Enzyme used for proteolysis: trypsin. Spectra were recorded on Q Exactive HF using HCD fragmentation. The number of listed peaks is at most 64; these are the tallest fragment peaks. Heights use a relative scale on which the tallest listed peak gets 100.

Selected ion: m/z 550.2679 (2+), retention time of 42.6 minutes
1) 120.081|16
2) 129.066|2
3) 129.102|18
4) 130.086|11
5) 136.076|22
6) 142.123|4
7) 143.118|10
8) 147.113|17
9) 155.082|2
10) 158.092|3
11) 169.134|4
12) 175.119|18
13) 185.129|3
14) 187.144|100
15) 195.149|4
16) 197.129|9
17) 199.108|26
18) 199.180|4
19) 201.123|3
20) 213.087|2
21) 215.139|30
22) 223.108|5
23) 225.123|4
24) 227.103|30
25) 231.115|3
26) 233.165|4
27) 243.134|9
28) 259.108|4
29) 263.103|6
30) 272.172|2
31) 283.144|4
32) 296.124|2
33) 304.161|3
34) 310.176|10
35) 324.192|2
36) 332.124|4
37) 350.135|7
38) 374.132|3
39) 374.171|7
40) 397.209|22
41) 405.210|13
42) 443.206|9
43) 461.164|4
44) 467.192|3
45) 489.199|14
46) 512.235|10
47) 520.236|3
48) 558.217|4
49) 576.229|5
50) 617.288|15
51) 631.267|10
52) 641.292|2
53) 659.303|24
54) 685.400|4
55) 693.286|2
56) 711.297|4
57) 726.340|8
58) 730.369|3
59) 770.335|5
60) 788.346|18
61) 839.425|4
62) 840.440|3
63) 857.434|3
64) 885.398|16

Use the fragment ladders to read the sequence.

Neutral precursor mass: 1098.521 Da, from m/z 550.2679 at charge 2+.

y series, read from the C-terminus, starting from water plus a proton (19.018):
y1 147.113: +128.095 = K
y2 310.176: +163.063 = Y
y3 397.209: +87.033 = S
y4 512.235: +115.026 = D
y5 659.303: +147.068 = F
y6 788.346: +129.043 = E
y7 885.398: +97.052 = P
The whole peptide (MH+) lies 214.13 above the last y ion, matching a gap, perhaps L/I + T

So far the sequence reads {214.13}PEFDSYK, with masses in place of the unread parts.

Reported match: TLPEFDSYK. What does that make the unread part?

Gap 214.13 -> TL (214.132)
The peptide's calculated mass is 1098.523 Da.

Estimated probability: 99%
Identified fragments:
* 120.081 = immonium F
* 129.102 = y1-H2O
* 130.086 = y1-NH3
* 136.076 = immonium Y
* 147.113 = y1
* 187.144 = a2
* 197.129 = b2-H2O
* 199.108 = internal PE-CO
* 215.139 = b2
* 227.103 = internal PE
* 263.103 = internal FD
* 310.176 = y2
* 332.124 = internal FDS-H2O
* 350.135 = internal FDS
* 374.171 = internal PEF
* 397.209 = y3
* 443.206 = y7++
* 489.199 = internal PEFD
* 512.235 = y4
* 576.229 = internal PEFDS
* 641.292 = y5-H2O
* 659.303 = y5
* 770.335 = y6-H2O
* 788.346 = y6
* 885.398 = y7